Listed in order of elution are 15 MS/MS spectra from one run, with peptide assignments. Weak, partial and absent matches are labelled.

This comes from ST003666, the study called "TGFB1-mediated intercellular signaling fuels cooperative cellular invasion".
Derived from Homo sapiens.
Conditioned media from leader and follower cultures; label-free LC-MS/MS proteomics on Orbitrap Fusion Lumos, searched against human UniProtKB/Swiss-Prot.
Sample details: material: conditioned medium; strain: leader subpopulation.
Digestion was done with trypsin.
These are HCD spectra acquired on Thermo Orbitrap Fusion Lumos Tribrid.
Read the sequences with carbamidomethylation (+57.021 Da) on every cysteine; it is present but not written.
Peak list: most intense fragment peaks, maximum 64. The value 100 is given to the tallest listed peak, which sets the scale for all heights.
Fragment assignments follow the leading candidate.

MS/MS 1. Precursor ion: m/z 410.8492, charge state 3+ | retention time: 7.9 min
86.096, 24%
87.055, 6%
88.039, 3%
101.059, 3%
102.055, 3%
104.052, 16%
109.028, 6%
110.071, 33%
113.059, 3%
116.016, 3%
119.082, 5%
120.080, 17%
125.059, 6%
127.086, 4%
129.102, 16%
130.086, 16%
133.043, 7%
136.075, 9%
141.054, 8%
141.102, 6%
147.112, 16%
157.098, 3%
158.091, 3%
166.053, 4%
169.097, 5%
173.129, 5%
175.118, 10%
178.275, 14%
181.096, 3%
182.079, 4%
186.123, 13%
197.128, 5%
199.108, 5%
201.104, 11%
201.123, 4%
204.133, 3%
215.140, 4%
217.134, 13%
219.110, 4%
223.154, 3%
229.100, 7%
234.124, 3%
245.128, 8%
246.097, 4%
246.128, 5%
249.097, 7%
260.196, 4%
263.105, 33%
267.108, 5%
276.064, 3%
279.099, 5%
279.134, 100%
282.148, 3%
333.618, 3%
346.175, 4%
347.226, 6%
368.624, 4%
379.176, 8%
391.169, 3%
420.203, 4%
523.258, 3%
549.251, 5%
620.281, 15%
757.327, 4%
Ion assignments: {"110.071": "imm(H)", "86.096": "imm(L/I)", "104.052": "imm(M)", "620.281": "y5+", "175.118": "y1+", "379.176": "y6++", "87.055": "a1+", "549.251": "y4+", "420.203": "y3+", "757.327": "y6+", "102.055": "imm(E)", "158.091": "y1-NH3+", "88.039": "imm(D)"}
Sequence: NDMIHAENMR - 0.75

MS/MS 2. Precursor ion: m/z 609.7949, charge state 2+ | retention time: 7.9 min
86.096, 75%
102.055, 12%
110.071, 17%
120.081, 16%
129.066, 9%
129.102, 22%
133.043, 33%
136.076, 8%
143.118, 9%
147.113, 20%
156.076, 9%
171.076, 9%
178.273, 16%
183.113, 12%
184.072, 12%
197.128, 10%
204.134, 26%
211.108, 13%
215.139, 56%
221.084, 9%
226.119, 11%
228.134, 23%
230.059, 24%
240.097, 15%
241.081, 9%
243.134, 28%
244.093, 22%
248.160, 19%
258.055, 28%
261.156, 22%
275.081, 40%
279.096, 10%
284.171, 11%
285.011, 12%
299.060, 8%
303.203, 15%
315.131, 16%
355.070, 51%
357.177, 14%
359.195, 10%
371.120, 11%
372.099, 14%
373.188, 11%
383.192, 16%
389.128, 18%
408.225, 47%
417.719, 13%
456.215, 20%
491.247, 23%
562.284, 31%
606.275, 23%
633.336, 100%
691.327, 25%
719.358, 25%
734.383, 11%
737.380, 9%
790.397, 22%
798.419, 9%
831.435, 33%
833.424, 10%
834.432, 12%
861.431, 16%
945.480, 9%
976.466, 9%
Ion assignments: {"86.096": "imm(L/I)", "215.139": "a2+", "243.134": "b2+", "719.358": "y6+", "491.247": "y4+", "606.275": "y5+", "129.102": "y1-H2O+", "147.113": "y1+", "248.160": "y2+", "357.177": "internal-QLD", "102.055": "imm(E)", "359.195": "y3-H2O+", "976.466": "y8+"}
Sequence: LEEQLDNETK - 0.99

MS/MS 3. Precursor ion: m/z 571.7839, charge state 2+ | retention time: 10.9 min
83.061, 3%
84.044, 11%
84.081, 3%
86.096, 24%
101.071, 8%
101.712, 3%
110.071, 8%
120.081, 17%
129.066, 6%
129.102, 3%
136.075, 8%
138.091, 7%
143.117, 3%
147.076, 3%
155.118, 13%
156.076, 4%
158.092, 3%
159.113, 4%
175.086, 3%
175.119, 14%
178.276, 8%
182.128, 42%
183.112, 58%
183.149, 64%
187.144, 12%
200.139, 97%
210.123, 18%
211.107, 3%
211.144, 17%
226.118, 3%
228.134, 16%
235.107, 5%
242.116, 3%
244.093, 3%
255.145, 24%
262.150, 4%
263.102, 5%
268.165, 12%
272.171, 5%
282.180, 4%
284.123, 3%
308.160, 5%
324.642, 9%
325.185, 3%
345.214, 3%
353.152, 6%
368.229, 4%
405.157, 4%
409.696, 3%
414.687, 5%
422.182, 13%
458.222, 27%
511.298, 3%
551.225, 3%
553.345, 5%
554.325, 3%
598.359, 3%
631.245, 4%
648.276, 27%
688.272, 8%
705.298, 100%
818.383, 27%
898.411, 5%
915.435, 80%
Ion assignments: {"705.298": "y6+", "200.139": "a2+", "915.435": "y8+", "183.149": "internal-PL-CO", "818.383": "y7+", "458.222": "y8++", "648.276": "y5+", "86.096": "imm(L/I)", "210.123": "b2-H2O+", "211.144": "internal-PL", "228.134": "b2+", "175.119": "y1+", "422.182": "y3+", "268.165": "internal-PLG", "84.044": "imm(E-H2O)", "324.642": "y5++", "688.272": "y6-NH3+", "101.071": "a1+", "353.152": "y6++", "898.411": "y8-NH3+", "308.160": "b3-NH3+", "405.157": "y3-NH3+", "262.150": "y2+", "631.245": "y5-NH3+", "158.092": "y1-NH3+", "325.185": "b3+", "211.107": "b2-NH3+", "409.696": "y7++", "284.123": "internal-GPE", "551.225": "y4+"}
Sequence: QVPLGPECSR - 0.99

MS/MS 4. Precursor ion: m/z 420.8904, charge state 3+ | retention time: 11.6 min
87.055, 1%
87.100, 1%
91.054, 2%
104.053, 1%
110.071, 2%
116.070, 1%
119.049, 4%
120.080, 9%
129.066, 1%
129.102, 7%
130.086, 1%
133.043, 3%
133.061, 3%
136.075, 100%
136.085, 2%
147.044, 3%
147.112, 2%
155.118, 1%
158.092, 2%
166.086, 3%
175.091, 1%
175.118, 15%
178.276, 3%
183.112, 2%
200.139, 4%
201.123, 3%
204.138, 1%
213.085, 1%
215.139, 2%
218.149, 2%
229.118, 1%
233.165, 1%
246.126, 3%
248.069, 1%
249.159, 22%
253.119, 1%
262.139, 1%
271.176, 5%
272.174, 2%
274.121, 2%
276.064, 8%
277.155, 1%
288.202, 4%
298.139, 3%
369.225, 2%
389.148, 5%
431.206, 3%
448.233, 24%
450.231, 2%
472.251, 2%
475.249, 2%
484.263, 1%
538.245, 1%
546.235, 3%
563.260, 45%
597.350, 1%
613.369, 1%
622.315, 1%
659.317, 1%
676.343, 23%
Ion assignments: {"120.080": "imm(F)", "129.102": "y1-H2O+", "271.176": "a3+", "200.139": "a2+", "201.123": "y2-NH3+", "218.149": "y2+", "147.112": "y1+", "475.249": "y5+", "130.086": "y1-NH3+", "87.055": "a1+", "622.315": "y6+"}
Sequence: NLAKPDFGAEAK - 0.70

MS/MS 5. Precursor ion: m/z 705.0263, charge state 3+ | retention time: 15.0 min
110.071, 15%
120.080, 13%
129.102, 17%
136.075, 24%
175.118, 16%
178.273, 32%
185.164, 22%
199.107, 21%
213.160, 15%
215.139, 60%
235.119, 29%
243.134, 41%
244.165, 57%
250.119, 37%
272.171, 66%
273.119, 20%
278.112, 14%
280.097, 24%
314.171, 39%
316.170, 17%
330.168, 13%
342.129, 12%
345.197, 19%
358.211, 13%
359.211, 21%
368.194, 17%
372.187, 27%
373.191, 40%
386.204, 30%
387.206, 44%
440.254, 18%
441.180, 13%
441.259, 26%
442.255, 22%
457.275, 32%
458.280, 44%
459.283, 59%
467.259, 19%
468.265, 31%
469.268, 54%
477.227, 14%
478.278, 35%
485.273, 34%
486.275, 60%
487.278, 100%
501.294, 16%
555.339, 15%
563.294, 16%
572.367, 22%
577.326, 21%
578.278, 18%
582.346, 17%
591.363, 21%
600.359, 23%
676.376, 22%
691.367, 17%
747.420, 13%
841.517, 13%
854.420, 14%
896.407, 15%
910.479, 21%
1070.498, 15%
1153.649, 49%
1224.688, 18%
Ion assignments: {"215.139": "a2+", "244.165": "y2+", "1153.649": "y10+", "243.134": "b2+", "478.278": "y4+", "591.363": "y5+", "577.326": "y10++", "1224.688": "y11+", "129.102": "y1-H2O+", "110.071": "imm(H)", "841.517": "y7+", "330.168": "b3+"}
Sequence: IESSNAESAAPSQHLLPHPK - 0.90

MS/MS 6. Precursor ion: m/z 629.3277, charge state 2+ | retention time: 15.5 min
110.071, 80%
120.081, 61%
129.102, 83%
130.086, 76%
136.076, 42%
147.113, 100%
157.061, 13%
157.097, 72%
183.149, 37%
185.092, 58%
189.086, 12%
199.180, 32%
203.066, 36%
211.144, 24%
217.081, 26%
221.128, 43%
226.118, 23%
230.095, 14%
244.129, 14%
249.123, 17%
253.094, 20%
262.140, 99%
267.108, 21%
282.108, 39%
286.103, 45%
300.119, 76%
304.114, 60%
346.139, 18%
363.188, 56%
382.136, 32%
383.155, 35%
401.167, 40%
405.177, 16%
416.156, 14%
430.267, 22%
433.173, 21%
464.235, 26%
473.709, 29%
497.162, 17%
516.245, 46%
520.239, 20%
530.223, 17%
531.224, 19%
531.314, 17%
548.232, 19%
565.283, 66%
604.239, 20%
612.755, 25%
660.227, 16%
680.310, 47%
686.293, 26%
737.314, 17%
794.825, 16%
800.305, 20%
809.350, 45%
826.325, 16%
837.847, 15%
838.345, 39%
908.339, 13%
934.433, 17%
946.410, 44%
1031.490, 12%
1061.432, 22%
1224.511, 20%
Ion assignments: {"147.113": "y1+", "129.102": "y1-H2O+", "130.086": "y1-NH3+", "516.245": "y9++", "199.180": "a2+", "430.267": "y4+", "934.433": "y8+", "531.314": "y5+", "1031.490": "y9+"}
Sequence: ILPCQDTPSVK - 0.90

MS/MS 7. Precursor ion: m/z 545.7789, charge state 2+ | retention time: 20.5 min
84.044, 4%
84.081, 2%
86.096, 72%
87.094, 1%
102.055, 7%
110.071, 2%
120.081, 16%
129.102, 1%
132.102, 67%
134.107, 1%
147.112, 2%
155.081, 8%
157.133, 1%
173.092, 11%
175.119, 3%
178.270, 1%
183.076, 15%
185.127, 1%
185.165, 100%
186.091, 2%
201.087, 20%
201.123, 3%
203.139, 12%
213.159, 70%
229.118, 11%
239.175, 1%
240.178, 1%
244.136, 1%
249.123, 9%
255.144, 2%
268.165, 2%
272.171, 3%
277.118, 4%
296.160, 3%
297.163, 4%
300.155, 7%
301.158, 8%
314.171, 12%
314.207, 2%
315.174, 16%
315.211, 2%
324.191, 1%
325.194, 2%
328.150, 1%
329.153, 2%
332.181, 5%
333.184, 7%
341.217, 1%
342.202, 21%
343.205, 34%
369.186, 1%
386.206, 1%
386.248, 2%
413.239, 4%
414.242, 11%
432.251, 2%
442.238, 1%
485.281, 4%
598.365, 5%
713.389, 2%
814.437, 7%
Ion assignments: {"86.096": "imm(L/I)", "120.081": "imm(F)", "249.123": "a2+", "102.055": "imm(E)", "814.437": "y7+", "598.365": "y5+", "485.281": "y4+", "277.118": "b2+", "84.044": "imm(E-H2O)", "272.171": "y2+", "175.119": "y1+", "713.389": "y6+", "255.144": "y2-NH3+", "369.186": "y3-NH3+"}
Sequence: FETDLVNPR - 0.90

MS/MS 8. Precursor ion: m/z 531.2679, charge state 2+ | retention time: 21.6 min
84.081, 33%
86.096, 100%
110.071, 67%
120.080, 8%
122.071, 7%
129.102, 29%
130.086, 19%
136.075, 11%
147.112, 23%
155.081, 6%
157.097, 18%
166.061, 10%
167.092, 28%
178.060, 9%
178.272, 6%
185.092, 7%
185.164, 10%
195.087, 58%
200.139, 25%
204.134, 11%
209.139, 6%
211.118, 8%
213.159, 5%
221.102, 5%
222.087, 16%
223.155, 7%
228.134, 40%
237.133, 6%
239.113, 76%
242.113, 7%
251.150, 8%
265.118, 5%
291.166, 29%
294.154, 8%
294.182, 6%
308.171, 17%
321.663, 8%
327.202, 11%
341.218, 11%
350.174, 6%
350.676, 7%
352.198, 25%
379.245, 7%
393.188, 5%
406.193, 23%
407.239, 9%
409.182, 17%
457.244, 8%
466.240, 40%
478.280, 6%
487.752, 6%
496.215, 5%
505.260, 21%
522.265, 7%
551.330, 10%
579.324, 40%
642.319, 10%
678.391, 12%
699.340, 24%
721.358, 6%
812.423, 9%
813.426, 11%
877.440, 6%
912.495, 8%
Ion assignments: {"84.081": "imm(K-NH3)", "129.102": "y1-H2O+", "147.112": "y1+", "130.086": "y1-NH3+", "157.097": "a2+", "136.075": "imm(Y)", "120.080": "imm(F)", "457.244": "y3+", "242.113": "b3+", "185.092": "b2+", "522.265": "prec-H2O++", "487.752": "y8++", "294.182": "y2+", "721.358": "y5+", "877.440": "y7+"}
Sequence: SPGVTYYFK - 0.90

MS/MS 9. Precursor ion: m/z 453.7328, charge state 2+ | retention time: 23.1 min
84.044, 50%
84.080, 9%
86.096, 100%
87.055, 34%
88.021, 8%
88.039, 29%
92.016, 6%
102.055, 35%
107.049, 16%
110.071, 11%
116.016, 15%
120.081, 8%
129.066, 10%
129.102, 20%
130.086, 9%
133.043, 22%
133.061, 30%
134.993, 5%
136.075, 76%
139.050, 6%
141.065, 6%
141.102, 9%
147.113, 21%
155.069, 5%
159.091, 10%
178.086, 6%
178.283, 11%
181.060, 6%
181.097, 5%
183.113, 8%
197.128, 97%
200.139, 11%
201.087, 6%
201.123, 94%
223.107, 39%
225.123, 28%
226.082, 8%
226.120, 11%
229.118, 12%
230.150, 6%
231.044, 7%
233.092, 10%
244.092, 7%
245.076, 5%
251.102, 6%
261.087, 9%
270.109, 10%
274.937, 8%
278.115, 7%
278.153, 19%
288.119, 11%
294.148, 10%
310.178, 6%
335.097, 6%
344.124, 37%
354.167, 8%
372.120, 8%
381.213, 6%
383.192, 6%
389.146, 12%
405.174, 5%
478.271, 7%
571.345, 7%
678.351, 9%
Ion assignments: {"86.096": "imm(L/I)", "201.123": "a2+", "84.044": "imm(E-H2O)", "102.055": "imm(E)", "88.039": "a1+", "147.113": "y1+", "129.102": "y1-H2O+", "278.153": "y2+", "229.118": "b2+", "288.119": "internal-AES", "270.109": "internal-AES-H2O", "678.351": "y6+", "84.080": "imm(K-NH3)", "130.086": "y1-NH3+", "478.271": "y4+"}
Sequence: DLAESIMK - 0.45

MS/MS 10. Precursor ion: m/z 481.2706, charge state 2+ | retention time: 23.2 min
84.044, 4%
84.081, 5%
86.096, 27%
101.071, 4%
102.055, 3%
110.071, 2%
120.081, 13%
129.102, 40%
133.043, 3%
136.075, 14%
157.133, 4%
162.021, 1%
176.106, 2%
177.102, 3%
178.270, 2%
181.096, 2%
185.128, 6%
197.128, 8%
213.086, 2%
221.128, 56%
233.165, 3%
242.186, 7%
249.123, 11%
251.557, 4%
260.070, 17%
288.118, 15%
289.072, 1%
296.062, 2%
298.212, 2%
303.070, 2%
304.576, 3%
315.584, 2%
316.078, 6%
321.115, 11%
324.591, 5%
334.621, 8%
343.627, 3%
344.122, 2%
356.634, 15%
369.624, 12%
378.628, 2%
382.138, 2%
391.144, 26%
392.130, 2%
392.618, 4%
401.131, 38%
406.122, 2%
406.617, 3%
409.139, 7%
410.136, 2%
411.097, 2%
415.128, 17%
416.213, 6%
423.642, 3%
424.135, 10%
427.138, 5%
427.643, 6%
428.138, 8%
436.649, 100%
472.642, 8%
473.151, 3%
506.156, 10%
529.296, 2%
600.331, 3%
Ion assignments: {"221.128": "a2+", "86.096": "imm(L/I)", "288.118": "y3+", "120.081": "imm(F)", "249.123": "b2+", "416.213": "y4+", "84.081": "imm(K-NH3)", "600.331": "y6+", "298.212": "internal-IAI", "529.296": "y5+"}
Sequence: TFIAIKPDG - 0.75

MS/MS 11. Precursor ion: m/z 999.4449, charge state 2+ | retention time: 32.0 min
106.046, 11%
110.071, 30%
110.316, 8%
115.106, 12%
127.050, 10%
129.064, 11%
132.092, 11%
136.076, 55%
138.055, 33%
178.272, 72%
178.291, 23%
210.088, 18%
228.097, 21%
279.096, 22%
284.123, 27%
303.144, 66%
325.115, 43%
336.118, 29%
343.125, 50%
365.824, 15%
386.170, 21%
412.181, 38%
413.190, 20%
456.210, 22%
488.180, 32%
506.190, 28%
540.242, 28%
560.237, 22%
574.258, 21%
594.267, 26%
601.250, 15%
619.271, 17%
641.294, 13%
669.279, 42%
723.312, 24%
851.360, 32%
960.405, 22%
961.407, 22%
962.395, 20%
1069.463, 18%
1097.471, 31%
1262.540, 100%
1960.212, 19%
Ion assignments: {"1262.540": "y11+", "303.144": "y2+", "136.076": "imm(Y)", "412.181": "internal-PGEQ", "851.360": "y7+", "110.071": "imm(H)", "336.118": "b3+", "540.242": "internal-PGEQGA", "506.190": "b5-H2O+", "284.123": "internal-PGE", "594.267": "y4+", "723.312": "y5+", "279.096": "b2+", "961.407": "y8-H2O+", "962.395": "y8-NH3+", "413.190": "y3-H2O+", "619.271": "b6-H2O+"}
Sequence: YDGSTIVPGEQGAEYQHF - 0.90

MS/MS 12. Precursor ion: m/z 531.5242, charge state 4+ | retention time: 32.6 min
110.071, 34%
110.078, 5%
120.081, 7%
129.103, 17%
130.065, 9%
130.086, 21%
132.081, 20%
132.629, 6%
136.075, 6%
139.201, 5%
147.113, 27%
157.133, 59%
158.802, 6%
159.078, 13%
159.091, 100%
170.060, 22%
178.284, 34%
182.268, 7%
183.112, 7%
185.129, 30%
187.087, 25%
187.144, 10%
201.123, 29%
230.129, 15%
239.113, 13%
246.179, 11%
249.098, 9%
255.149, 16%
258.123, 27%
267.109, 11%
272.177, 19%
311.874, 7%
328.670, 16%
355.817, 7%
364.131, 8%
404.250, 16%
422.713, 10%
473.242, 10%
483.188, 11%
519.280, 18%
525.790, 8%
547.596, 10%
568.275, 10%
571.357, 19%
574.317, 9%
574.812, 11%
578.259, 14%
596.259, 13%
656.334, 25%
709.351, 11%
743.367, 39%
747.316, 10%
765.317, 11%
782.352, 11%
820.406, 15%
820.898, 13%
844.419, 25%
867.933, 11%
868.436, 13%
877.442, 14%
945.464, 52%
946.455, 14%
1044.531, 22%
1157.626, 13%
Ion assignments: {"159.091": "imm(W)", "157.133": "a2+", "945.464": "y9+", "743.367": "y7+", "110.071": "imm(H)", "185.129": "b2+", "201.123": "internal-VT", "147.113": "y1+", "258.123": "internal-AW", "656.334": "y6+", "844.419": "y8+", "1044.531": "y10+", "130.086": "y1-NH3+", "519.280": "y5+", "129.103": "y1-H2O+", "328.670": "y6++", "404.250": "y4+", "230.129": "internal-AW-CO", "820.406": "y15++", "239.113": "internal-HT", "1157.626": "y11+", "159.078": "internal-AS", "868.436": "y16-NH3++", "267.109": "internal-EH", "246.179": "y2+", "867.933": "y16-H2O++", "422.713": "y8++", "473.242": "y9++", "249.098": "internal-EH-H2O", "183.112": "internal-VT-H2O"}
Sequence: LAWLDEHTLVTTSHDASVK - 0.99

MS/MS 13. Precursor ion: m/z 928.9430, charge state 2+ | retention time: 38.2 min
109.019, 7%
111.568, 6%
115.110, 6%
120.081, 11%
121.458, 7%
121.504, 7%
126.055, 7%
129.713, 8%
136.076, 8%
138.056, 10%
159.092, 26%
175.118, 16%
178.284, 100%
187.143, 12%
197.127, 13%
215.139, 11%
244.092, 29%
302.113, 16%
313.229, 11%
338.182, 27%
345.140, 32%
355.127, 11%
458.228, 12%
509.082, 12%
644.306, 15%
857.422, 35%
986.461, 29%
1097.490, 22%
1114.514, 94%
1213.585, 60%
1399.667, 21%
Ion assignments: {"1114.514": "b9+", "1213.585": "y9+", "857.422": "y6+", "345.140": "internal-TQD", "244.092": "internal-QD", "986.461": "y7+", "338.182": "y2+", "159.092": "imm(W)", "1097.490": "b9-NH3+", "1399.667": "y10+", "175.118": "y1+", "302.113": "internal-DW", "644.306": "b5+", "197.127": "b2-H2O+", "187.143": "a2+", "458.228": "b4+", "215.139": "b2+", "136.076": "imm(Y)"}
Sequence: LTQDWVQENYLEYR - 0.99

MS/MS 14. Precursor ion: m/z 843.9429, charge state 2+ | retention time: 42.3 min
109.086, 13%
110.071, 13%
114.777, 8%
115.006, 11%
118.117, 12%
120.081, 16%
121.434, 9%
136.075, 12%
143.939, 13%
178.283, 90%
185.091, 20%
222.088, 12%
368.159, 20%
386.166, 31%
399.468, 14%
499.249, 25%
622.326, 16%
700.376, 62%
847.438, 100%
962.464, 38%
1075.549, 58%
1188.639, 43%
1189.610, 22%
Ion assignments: {"847.438": "y9+", "700.376": "y8+", "1075.549": "y11+", "1188.639": "y12+", "962.464": "y10+", "386.166": "b4+", "499.249": "b5+", "368.159": "b4-H2O+", "185.091": "b2+", "120.081": "imm(F)"}
Sequence: SPSNIILDFPAAGSAAR - 0.90

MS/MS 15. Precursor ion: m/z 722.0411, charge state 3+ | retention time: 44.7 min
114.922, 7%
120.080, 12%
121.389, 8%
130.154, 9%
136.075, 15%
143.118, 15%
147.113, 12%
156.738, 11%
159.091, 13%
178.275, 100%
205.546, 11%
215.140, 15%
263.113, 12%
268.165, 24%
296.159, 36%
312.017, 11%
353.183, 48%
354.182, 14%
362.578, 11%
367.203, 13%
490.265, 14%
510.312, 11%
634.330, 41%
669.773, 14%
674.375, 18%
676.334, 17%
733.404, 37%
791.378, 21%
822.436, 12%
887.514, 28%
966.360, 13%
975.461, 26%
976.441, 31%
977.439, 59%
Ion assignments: {"634.330": "b6+", "733.404": "b7+", "975.461": "y9+", "674.375": "y6+", "367.203": "b7++", "822.436": "y15++", "147.113": "y1+"}
Sequence: AHPSQLVLTLEGEDLGELDK - 0.90